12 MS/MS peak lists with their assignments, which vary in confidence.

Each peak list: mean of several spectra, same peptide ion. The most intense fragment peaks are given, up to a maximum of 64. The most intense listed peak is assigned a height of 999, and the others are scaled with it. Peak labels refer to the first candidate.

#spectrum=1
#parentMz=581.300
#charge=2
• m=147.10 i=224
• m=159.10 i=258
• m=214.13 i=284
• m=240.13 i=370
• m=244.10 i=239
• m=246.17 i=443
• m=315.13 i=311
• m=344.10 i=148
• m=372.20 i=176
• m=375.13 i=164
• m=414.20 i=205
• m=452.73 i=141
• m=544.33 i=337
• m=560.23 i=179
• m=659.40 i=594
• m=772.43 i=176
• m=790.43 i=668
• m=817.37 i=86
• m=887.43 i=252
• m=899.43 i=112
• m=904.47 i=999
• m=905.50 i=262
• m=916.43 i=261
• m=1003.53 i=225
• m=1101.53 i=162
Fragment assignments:
147.10 → y1 +K
246.17 → y2 +V
544.33 → y5 +QAV
659.40 → y6 +D
790.43 → y7 +M
904.47 → y8 +N
452.73 → y8^2+
1003.53 → y9 +V
159.10 → b2 +AS
372.20 → b4 +VN
817.37 → b8
916.43 → b9 +V
772.43 → y7-H2O
887.43 → y8-NH3
240.13 → b3-H2O
899.43 → b9-NH3
344.10 → a4
905.50 → y8 M+1
Proposed peptide: ASVNMDQAVVK
Confidence: firm, 99%
Matched intensity: 79%
Bond coverage: 8 of 10
Species: Rattus norvegicus

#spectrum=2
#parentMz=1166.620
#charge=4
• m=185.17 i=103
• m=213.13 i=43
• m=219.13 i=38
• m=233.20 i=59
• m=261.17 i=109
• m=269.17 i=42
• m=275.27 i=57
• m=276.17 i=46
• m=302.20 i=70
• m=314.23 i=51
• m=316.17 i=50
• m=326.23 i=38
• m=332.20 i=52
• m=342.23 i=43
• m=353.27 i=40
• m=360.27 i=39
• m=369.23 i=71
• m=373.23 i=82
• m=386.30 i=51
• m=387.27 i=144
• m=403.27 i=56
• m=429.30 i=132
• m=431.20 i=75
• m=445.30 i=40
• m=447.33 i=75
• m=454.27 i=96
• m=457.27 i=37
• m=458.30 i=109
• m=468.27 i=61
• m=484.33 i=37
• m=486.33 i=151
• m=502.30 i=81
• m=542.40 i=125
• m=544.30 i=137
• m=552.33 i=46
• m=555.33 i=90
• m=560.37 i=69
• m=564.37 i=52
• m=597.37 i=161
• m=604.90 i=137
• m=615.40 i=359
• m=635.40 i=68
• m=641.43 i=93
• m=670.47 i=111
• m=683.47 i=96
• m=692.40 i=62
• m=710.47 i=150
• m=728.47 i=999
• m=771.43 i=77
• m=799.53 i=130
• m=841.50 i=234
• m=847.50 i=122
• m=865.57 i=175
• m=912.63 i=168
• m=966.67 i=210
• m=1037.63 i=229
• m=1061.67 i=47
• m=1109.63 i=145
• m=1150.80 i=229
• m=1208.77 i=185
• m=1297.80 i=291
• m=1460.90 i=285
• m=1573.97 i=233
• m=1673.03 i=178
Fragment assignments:
275.27 → y2 +KK
403.27 → y3 +Q
865.57 → y7
966.67 → y8 +T
1037.63 → y9 +A
1150.80 → y10 +L
1297.80 → y11 +F
1460.90 → y12 +Y
1573.97 → y13 +L
1673.03 → y14 +V
799.53 → y21^3+
185.17 → b2 +AL
387.27 → b4 +SD
486.33 → b5 +V
615.40 → b6 +E
841.50 → b8 +II
912.63 → b9 +A
564.37 → b11^2+ +QS
670.47 → b13^2+ +VI
386.30 → y3-NH3
847.50 → y7-H2O
369.23 → b4-H2O
468.27 → b5-H2O
597.37 → b6-H2O
1109.63 → b11-H2O
458.30 → a5
710.47 → b7-H2O or y6-H2O
728.47 → y6 or b7
1208.77 → b12-H2O or y32^3+
Proposed peptide: ALSDVEIIAQSVIFIFAGYETTSSTLSFVLYFLATHPDIQKK
Confidence: good, 90%
Matched intensity: 69%
Bond coverage: 19 of 41
Species: Rattus norvegicus

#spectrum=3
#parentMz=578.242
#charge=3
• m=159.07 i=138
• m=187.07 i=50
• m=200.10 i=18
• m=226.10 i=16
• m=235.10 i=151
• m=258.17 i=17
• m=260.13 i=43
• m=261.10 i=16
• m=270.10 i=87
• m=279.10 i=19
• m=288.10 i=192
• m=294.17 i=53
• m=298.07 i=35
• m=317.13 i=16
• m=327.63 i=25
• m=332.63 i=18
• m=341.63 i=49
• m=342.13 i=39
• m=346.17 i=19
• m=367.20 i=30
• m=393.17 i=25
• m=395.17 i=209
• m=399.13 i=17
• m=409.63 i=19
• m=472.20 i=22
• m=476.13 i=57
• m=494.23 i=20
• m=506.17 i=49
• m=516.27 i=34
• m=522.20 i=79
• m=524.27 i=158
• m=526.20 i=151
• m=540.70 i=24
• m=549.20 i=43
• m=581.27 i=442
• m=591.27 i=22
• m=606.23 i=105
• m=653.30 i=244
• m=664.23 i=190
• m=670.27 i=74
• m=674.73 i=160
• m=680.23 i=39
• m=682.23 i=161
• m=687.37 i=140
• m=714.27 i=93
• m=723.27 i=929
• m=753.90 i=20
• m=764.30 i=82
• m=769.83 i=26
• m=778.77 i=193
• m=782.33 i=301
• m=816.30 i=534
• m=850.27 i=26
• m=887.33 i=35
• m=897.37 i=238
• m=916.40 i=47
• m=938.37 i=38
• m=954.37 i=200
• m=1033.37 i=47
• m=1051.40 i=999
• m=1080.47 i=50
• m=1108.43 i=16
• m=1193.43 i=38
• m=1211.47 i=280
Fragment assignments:
294.17 → y2 +FK
395.17 → y3 +T
524.27 → y4 +E
653.30 → y5 +E
782.33 → y6 +E
897.37 → y7 +D
954.37 → y8 +G
1051.40 → y9 +P
526.20 → y9^2+
1211.47 → y10 +C[Carbamidomethyl]
606.23 → y10^2+
674.73 → y11^2+ +H
723.27 → y12^2+ +P
816.30 → y14^2+ +GE
159.07 → b2 +TG
288.10 → b3 +E
522.20 → b5 +PH
682.23 → b6 +C[Carbamidomethyl]
341.63 → b6^2+
476.13 → b9^2+ +PGD
1080.47 → b10 +E
540.70 → b10^2+
506.17 → y4-H2O
764.30 → y6-H2O
1193.43 → y10-H2O
714.27 → y12-H2O^2+
778.77 → y13-H2O^2+
270.10 → b3-H2O
367.20 → b4-H2O
664.23 → b6-H2O
260.13 → a3
494.23 → a5
Proposed peptide: TGEPHC[Carbamidomethyl]PGDEEETFK
Confidence: firm, 99%
Matched intensity: 80%
Bond coverage: 13 of 14
Species: Rattus norvegicus

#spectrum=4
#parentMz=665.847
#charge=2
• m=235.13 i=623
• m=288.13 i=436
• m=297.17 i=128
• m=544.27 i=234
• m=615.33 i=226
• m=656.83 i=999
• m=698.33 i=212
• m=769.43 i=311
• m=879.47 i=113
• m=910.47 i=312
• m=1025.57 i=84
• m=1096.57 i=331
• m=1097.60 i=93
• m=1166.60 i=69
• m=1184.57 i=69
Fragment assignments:
615.33 → y6
769.43 → y8 +PG
1025.57 → y10 +QQ
1096.57 → y11 +A
235.13 → b2 +HP
1184.57 → b12
879.47 → y9-H2O
288.13 → b3-H2O
544.27 → b5-H2O
698.33 → b7-H2O
1166.60 → b12-H2O
656.83 → precursor-H2O^2+
1097.60 → y11 M+1
Proposed peptide: HPAQQPGPQTAAK
Confidence: good, 90%
Matched intensity: 90%
Bond coverage: 5 of 12
Species: Rattus norvegicus

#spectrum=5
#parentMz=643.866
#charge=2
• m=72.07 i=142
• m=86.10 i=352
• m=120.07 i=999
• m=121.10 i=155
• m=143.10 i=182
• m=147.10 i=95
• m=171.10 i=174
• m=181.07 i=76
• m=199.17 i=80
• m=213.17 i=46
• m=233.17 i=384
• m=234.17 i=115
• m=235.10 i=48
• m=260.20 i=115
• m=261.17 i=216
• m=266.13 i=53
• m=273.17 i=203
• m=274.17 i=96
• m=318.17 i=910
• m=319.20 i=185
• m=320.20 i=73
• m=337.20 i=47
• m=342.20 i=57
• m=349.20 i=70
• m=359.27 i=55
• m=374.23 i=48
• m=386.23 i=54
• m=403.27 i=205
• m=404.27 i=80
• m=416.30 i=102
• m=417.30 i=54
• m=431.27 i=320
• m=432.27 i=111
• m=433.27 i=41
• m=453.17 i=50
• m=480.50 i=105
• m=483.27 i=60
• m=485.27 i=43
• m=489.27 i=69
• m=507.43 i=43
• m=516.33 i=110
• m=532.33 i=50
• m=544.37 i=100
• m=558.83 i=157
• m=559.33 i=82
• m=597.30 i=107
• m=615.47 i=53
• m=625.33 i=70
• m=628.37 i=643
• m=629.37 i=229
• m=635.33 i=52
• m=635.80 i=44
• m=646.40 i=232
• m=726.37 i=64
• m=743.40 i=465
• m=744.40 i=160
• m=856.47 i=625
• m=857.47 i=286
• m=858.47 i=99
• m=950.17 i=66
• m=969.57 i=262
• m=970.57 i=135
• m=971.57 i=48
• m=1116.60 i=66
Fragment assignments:
274.17 → y2 +VR
516.33 → y4 +NQ
743.40 → y6 +VQ
856.47 → y7 +L
969.57 → y8 +I
485.27 → y8^2+
261.17 → b2 +M[Oxidation]L
318.17 → b3 +G
431.27 → b4 +I
544.37 → b5 +L
726.37 → y6-NH3
625.33 → b6-H2O
120.07 → a1
233.17 → a2
403.27 → a4
615.47 → a6
72.07 → imm(V)
86.10 → imm(L/I)
432.27 → b4 M+1
744.40 → y6 M+1
857.47 → y7 M+1
970.57 → y8 M+1
Proposed peptide: M[Oxidation]LGILVQNQVR
Confidence: firm, 99%
Matched intensity: 58%
Bond coverage: 6 of 10

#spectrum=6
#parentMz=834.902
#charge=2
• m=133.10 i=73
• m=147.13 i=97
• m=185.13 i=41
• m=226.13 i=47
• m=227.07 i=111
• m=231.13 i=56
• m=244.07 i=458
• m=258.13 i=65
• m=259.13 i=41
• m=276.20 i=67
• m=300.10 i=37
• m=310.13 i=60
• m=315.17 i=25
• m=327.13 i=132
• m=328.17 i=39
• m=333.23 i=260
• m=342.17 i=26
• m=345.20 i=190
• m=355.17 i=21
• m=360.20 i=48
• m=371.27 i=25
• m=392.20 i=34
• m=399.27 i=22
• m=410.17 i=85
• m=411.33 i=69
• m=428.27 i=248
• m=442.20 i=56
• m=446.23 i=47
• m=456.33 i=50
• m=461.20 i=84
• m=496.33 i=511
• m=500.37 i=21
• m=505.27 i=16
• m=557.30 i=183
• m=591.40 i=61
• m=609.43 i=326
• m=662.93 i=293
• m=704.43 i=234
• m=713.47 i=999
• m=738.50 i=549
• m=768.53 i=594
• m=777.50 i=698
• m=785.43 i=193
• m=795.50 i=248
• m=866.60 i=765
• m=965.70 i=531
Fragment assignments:
147.13 → y1 +K
276.20 → y2 +E
333.23 → y3 +G
496.33 → y4 +Y
609.43 → y5 +I
738.50 → y6 +E
866.60 → y7 +K
965.70 → y8 +V
662.93 → y11^2+ +TEE
713.47 → y12^2+ +T
777.50 → y13^2+ +Q
244.07 → b2 +DQ
345.20 → b3 +T
446.23 → b4 +T
704.43 → b6 +EE
258.13 → y2-H2O
315.17 → y3-H2O
591.40 → y5-H2O
768.53 → y13-H2O^2+
226.13 → b2-H2O
227.07 → b2-NH3
327.13 → b3-H2O
428.27 → b4-H2O
557.30 → b5-H2O
785.43 → b7-H2O
Proposed peptide: DQTTEEVKEIYGEK
Confidence: firm, 99%
Matched intensity: 87%
Bond coverage: 12 of 13

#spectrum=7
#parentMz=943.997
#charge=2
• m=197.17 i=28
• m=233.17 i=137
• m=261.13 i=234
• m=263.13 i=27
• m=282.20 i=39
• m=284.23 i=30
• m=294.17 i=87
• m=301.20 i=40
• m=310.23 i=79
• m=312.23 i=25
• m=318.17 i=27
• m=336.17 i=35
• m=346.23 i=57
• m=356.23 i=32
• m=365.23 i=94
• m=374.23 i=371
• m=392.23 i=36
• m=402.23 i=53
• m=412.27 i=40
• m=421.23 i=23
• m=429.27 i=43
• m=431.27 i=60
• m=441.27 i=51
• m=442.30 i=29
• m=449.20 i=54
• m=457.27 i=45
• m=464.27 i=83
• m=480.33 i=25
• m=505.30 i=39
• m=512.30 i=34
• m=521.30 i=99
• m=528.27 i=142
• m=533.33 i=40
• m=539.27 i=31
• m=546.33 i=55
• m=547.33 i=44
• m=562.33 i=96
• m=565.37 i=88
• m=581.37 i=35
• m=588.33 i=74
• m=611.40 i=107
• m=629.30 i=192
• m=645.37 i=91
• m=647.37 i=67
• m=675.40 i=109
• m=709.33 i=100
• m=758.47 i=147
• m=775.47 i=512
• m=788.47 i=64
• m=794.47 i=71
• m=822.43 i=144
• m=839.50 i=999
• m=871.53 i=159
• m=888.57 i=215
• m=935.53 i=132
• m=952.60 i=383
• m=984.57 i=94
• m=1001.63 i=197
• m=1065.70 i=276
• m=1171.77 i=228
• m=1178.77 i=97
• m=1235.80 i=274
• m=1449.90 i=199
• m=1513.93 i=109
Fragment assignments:
294.17 → y2 +M[Oxidation]K
365.23 → y3 +A
528.27 → y4 +Y
629.30 → y5 +T
839.50 → y7 +PL
952.60 → y8 +L
1065.70 → y9 +L
533.33 → y9^2+
1178.77 → y10 +L
1235.80 → y11 +G
1513.93 → y13 +MM[Oxidation]
261.13 → b2 +M[Oxidation]L
374.23 → b3 +L
505.30 → b4 +M
709.33 → b6 +M[Oxidation]G
822.43 → b7 +L
611.40 → y5-H2O
356.23 → b3-H2O
233.17 → a2
346.23 → a3
794.47 → a7
Proposed peptide: M[Oxidation]LLMM[Oxidation]GLLLPLTYAM[Oxidation]K
Confidence: fair, 65%
Competing matches: M[Oxidation]LLM[Oxidation]MGLLLPLTYAM[Oxidation]K (speculative, 35%)

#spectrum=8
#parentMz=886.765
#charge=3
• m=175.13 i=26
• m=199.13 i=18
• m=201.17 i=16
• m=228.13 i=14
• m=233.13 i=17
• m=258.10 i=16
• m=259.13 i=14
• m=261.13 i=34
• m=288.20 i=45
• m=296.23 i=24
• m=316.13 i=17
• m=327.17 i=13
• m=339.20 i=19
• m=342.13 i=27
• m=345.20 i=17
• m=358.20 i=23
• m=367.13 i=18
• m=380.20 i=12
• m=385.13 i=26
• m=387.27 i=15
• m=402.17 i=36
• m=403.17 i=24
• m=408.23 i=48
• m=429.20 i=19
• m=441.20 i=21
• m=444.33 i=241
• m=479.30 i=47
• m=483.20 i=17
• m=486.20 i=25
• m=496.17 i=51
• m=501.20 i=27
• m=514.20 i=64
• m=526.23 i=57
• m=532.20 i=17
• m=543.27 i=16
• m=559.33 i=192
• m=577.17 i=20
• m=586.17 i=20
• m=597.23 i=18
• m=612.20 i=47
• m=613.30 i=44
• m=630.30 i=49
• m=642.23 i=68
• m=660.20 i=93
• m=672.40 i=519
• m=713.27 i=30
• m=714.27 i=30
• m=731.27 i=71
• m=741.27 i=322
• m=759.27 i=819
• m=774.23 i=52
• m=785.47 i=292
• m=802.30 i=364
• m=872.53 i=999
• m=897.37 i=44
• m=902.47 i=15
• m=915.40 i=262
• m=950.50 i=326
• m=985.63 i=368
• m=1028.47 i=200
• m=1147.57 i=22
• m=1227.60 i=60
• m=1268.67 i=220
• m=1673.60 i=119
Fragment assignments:
175.13 → y1 +R
288.20 → y2 +L
387.27 → y3 +V
444.33 → y4 +G
559.33 → y5 +D
672.40 → y6 +I
785.47 → y7 +I
872.53 → y8 +S
985.63 → y9 +I
1227.60 → y11 +EL
950.50 → y17^2+
316.13 → b3 +EEG
403.17 → b4 +S
532.20 → b5 +E
660.20 → b6 +Q
759.27 → b7 +V
1673.60 → b15
385.13 → b4-H2O
514.20 → b5-H2O
642.23 → b6-H2O
741.27 → b7-H2O
731.27 → a7
Proposed peptide: EEGSEQVPPM[Oxidation]SEDELISIIDGVLR
Confidence: firm, 99%
Matched intensity: 69%
Bond coverage: 15 of 23
Species: Rattus norvegicus

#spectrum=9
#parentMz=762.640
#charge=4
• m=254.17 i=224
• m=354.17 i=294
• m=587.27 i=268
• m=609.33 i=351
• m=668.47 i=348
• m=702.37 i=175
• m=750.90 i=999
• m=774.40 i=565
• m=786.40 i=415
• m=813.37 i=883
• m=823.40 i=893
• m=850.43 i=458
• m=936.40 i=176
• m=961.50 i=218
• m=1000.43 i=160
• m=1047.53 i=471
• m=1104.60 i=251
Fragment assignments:
587.27 → y7
813.37 → y9 +PE
1047.53 → y11 +PH
702.37 → y15^2+
750.90 → y16^2+ +P
786.40 → y17^2+ +A
850.43 → y18^2+ +Q
354.17 → b3 +SHE
823.40 → b8
1104.60 → b11 +PLA
609.33 → b12^2+ +L
774.40 → b15^2+ +MQA
Proposed peptide: SHEVLEGAPLALMQAPVGLSPHPEGGPGSGR
Confidence: good, 90%
Matched intensity: 84%
Bond coverage: 11 of 30

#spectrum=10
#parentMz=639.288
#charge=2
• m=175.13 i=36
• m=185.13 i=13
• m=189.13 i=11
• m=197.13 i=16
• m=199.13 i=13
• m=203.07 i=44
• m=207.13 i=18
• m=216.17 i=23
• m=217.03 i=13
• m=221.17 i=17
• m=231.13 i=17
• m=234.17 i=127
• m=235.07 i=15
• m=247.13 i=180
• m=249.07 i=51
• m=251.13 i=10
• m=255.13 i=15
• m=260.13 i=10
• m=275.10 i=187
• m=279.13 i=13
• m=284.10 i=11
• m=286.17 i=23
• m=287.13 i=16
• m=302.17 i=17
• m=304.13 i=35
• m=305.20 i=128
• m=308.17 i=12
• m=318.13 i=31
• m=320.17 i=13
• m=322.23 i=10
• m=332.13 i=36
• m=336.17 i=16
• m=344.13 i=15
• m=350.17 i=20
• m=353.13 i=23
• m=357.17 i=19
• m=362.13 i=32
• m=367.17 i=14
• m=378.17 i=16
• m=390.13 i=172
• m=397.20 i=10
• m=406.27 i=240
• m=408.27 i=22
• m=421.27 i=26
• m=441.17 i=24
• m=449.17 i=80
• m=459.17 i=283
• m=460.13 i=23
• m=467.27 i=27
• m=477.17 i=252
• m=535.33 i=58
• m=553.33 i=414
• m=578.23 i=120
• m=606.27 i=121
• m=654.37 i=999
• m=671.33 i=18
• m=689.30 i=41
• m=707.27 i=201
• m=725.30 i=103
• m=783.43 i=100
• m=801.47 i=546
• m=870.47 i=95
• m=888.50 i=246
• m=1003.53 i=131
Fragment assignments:
234.17 → y2 +SK
305.20 → y3 +A
406.27 → y4 +T
553.33 → y5 +F
654.37 → y6 +T
801.47 → y7 +F
888.50 → y8 +S
1003.53 → y9 +D
275.10 → b2 +Q[Gln->pyro-Glu]Y
390.13 → b3 +D
477.17 → b4 +S
725.30 → b6 +FT
216.17 → y2-H2O
535.33 → y5-H2O
783.43 → y7-H2O
870.47 → y8-H2O
459.17 → b4-H2O
606.27 → b5-H2O
707.27 → b6-H2O
247.13 → a2
362.13 → a3
449.17 → a4
Proposed peptide: Q[Gln->pyro-Glu]YDSFTFTASK
Confidence: firm, 99%
Matched intensity: 83%
Bond coverage: 8 of 10
Species: Rattus norvegicus

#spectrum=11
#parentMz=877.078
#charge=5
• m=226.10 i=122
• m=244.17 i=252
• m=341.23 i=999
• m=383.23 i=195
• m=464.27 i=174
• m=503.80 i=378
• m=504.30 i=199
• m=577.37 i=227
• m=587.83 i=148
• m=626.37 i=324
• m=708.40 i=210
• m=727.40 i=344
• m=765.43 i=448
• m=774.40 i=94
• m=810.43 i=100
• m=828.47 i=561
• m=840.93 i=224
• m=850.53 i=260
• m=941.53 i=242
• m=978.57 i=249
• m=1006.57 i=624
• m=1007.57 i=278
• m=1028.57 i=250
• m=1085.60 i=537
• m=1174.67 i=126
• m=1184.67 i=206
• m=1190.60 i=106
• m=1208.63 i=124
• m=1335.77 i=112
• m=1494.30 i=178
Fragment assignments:
244.17 → y2 +PK
341.23 → y3 +P
626.37 → y6 +GID
727.40 → y7 +T
828.47 → y8 +T
941.53 → y9 +I
1028.57 → y10 +S
1085.60 → y11 +G
1184.67 → y12 +V
464.27 → b4
577.37 → b5 +L
708.40 → b6 +M
765.43 → b7 +G
383.23 → b7^2+
1006.57 → b9 +LQ
503.80 → b9^2+
1174.67 → b11 +PA
587.83 → b11^2+
840.93 → b15^2+
1335.77 → b25^2+
1494.30 → b28^2+ +TSE
226.10 → y2-H2O
810.43 → y8-H2O
850.53 → a8
978.57 → a9
1007.57 → b9 M+1
Proposed peptide: RHAVLMGLQPATEYIVNLVAVHGTVTSEPIVGSITTGIDPPK
Confidence: good, 90%
Matched intensity: 94%
Bond coverage: 18 of 41
Species: Rattus norvegicus

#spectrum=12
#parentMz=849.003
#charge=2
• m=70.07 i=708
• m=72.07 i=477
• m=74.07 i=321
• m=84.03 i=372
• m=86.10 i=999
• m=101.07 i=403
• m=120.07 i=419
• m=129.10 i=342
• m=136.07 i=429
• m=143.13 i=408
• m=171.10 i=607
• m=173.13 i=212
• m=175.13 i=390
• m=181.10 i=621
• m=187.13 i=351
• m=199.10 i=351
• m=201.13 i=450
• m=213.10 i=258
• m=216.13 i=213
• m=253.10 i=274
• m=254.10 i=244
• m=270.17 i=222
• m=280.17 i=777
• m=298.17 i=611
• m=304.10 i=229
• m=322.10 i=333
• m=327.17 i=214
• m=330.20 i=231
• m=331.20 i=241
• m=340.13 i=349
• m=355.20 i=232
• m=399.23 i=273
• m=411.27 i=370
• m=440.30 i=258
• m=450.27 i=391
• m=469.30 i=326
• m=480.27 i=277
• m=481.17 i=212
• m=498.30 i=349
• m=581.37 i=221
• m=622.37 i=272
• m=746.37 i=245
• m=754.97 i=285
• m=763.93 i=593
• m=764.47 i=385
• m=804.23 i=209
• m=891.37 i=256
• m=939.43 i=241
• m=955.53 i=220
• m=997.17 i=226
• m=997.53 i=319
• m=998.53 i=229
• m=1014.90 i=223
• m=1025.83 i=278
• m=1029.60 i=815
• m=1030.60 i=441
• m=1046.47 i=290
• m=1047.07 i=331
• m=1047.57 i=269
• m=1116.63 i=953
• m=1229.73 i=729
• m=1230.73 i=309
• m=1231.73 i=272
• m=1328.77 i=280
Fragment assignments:
175.13 → y1 +R
1029.60 → y9
1116.63 → y10 +S
1229.73 → y11 +L
1328.77 → y12 +V
763.93 → y14^2+ +PT
171.10 → b2 +GI
581.37 → b6
754.97 → y14-H2O^2+
450.27 → b5-H2O
143.13 → a2
440.30 → a5
70.07 → imm(P)
72.07 → imm(V)
86.10 → imm(L/I)
120.07 → imm(F)
1030.60 → y9 M+1
1230.73 → y11 M+1
Proposed peptide: GIPTVLSPELLFALAR
Confidence: good, 90%
Matched intensity: 39%
Bond coverage: 6 of 15

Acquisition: Organism(s): Rattus norvegicus. The fragments were produced by CID. Fragment masses are of low resolution, good to about 0.5 m/z.